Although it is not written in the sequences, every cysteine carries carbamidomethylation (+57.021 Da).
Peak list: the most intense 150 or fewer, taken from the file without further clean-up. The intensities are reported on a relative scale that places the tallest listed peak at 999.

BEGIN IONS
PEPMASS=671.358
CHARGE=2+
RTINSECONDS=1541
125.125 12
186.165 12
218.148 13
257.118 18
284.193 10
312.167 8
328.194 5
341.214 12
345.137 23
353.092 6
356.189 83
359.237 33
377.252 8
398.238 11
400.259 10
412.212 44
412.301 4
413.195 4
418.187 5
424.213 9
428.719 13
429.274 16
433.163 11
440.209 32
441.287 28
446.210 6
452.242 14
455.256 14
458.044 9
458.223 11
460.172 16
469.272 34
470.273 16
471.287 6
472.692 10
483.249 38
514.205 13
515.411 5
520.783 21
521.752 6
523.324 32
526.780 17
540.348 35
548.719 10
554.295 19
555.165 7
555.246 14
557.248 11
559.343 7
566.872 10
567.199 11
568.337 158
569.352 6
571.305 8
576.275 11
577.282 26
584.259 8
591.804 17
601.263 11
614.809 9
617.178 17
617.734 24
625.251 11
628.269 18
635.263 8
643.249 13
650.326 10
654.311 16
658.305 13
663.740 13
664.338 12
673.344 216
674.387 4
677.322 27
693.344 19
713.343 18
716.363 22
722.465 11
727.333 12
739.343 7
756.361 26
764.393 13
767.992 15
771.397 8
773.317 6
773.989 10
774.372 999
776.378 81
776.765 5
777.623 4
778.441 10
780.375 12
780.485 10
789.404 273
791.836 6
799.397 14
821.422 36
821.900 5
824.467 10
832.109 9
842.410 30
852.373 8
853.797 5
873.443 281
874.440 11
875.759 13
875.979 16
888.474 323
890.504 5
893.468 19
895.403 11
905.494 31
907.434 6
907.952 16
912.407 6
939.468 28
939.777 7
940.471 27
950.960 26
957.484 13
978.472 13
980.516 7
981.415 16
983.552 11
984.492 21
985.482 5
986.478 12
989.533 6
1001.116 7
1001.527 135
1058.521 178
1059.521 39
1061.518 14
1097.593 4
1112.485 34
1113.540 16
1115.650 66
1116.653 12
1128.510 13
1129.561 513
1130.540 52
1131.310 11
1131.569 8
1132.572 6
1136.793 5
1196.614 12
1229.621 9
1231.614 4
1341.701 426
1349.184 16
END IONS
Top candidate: LVAGQVPTGWDAK
How sure: confident, 99%
PTMs: none
Theoretical neutral mass: 1340.7089 Da
Share of listed intensity explained: 52%
Bond coverage: 9 of 12
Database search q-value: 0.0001
Precursor neutral mass: 1340.701 Da
Residues whose order the peaks leave open: G9-D11, A12-K13
Fragment ions: 218.15 -> y2 | 284.19 -> b3 | 341.21 -> b4 | 356.19 -> int(VAGQ) | 428.72 -> y8-NH3++ | 452.24 -> b5-NH3 | 469.27 -> b5 | 470.27 -> b5 iso1 | 540.35 -> a6 | 568.34 -> b6 | 576.28 -> y5 | 614.81 -> y12++ | 628.27 -> int(PTGWDA) | 677.32 -> y6 | 756.36 -> y7-H2O | 774.37 -> y7 | 873.44 -> y8 | 874.44 -> y8 iso1 | 1058.52 -> y10 | 1059.52 -> y10 iso1 | 1129.56 -> y11 | 1341.70 -> parent

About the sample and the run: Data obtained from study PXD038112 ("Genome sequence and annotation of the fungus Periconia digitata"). Source organism: Periconia digitata. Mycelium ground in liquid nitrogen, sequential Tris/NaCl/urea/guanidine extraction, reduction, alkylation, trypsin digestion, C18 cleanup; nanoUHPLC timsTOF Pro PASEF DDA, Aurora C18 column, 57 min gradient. Sample details: strain: Y3 (CNCM I-4278); material: mycelium. enzyme=trypsin. Spectrometer: timsTOF Pro.